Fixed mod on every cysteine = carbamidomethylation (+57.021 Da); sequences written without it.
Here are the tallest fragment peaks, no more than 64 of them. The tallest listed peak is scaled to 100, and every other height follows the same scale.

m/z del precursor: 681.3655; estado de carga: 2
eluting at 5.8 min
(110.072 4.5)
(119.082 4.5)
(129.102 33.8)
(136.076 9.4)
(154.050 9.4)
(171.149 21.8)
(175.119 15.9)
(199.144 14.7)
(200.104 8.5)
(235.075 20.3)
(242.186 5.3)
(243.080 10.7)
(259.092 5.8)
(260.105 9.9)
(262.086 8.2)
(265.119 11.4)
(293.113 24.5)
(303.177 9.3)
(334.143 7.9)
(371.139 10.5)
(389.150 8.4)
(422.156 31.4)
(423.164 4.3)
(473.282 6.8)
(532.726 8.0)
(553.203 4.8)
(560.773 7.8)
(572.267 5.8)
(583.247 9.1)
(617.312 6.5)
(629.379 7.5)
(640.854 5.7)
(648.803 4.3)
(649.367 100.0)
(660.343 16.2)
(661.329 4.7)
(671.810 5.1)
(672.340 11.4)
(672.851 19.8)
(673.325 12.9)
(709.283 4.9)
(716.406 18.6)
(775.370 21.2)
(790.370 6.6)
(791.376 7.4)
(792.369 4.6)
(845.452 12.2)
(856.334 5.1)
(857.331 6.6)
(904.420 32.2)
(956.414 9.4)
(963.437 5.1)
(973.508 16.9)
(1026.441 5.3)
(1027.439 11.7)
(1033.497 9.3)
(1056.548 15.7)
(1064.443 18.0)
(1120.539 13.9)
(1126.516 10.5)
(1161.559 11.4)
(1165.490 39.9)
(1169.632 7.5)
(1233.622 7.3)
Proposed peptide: KLM(ox)QESGVAVQR - secure, 99%
Mods: oxidation on M3 | Formula: C56H100N18O19S | Theoretical neutral mass: 1360.7133 Da | Bond coverage: 10 of 11 | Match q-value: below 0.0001 | Source protein: Succinate--CoA ligase [GDP-forming] subunit beta, mitochondrial (SUCLG2, A0A8D3AG80) | Position in protein: 77-88 | Protein's organism: Scophthalmus maximus
Peaks accounted for: 175.12 (y1); 242.19 (b2); 303.18 (y2); 473.28 (y4); 560.77 (y10(2+)); 617.31 (y11(2+)); 629.38 (y6); 649.37 (precursor-CH4SO(2+)); 672.85 (precursor-NH3(2+)); 716.41 (y7); 790.37 (b7); 845.45 (y8); 973.51 (y9); 1056.55 (y10-CH4SO); 1120.54 (y10); 1169.63 (y11-CH4SO); 1233.62 (y11)
Another precursor seems to contribute: VVTCEDGSNVQR, charge 2, m/z 682.32; its peaks: 199.14 (b2); 660.34 (y6); 775.37 (y7); 1064.44 (y9); 1165.49 (y10)

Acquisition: Sample organism: Scophthalmus maximus. Sample conditions: material: liver lipid droplets; time: 48 hours post-injection; treatment: PBS injection (control). Digestion was done with trypsin. The instrument was Q Exactive HF, and the fragmentation method was HCD.